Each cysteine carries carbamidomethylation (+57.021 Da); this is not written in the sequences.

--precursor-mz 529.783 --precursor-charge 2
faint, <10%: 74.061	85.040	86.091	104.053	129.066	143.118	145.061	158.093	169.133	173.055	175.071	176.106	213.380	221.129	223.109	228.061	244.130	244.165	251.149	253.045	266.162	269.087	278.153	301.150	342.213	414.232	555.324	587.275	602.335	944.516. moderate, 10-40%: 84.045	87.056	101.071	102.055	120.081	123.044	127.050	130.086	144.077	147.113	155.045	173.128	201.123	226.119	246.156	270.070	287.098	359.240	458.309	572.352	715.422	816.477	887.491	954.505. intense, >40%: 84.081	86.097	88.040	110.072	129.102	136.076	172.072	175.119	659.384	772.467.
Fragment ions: y(1)+ = 175.119; y(2)+ = 246.156; y(3)+ = 359.240; y(4)+ = 458.309; y(5)+ = 572.352; y(6)+ = 659.384; y(7)+ = 772.467; y(8)+ = 887.491; y(9)+ = 944.516; b(2)+ = 172.072; b(3)+ = 287.098; y(1)-NH3+ = 158.093; y(3)-NH3+ = 342.213; y(5)-NH3+ = 555.324; b(2)-NH3+ = 155.045; b(3)-H2O+ = 269.087; b(3)-NH3+ = 270.070; a(1)+ = 87.056; a(2)+ = 144.077; internal GD-CO = 145.061; internal GD = 173.055; internal LS-CO = 173.128; internal LS = 201.123; internal SNV = 301.150; internal LSNV = 414.232; immonium L/I = 86.097; immonium D = 88.040
First choice: NGDLSNVLAR 99%
Elemental formula: C43H75N15O16 | Calculated monoisotopic mass: 1057.5516 Da | Protein: Uncharacterized protein (DPMN_100963, A0A9D4LHV8) | Location: 80-89

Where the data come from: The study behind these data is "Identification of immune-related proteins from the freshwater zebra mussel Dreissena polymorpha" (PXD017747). Source species: Dreissena polymorpha. Enzymatic digestion was performed using trypsin. Note that the instrument was Q Exactive HF.